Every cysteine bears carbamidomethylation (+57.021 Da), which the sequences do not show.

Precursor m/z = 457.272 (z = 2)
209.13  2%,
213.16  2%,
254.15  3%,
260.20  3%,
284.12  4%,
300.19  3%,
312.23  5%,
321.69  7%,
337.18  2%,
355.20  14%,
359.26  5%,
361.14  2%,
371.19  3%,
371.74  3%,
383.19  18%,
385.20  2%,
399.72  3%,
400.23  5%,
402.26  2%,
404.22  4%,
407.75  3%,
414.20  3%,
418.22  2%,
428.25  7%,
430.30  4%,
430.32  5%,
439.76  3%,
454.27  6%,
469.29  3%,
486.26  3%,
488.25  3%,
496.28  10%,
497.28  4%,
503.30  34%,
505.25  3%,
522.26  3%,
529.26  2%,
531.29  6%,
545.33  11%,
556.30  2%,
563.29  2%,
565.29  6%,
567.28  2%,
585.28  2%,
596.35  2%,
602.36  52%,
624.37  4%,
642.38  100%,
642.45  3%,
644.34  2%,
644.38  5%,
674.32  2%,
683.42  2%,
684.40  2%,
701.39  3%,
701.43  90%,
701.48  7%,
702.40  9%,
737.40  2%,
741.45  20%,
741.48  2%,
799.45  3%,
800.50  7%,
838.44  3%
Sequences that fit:
- ATVPDAVLK: near certain, 99%
Mods: none; Backbone bonds with an ion: 6 of 8; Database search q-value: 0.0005
Peak annotations:
b3-H2O+: 254.15
y2+: 260.20
y6++: 321.69
y3+: 359.26
int. VPDA: 383.19
y4+: 430.30
int. PDAVL: 496.28
y5+: 545.33
y6-H2O+: 624.37
y6+: 642.38
y7+: 741.45

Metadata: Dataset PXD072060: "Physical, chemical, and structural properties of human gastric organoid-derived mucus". The study's record names Homo sapiens and Sus scrofa domesticus. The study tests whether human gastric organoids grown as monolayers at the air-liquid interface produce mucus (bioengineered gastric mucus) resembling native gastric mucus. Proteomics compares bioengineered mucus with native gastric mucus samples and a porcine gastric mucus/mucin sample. Proteolysis: trypsin. Measurements were performed with Bruker Daltonics timsTOF series as the instrument.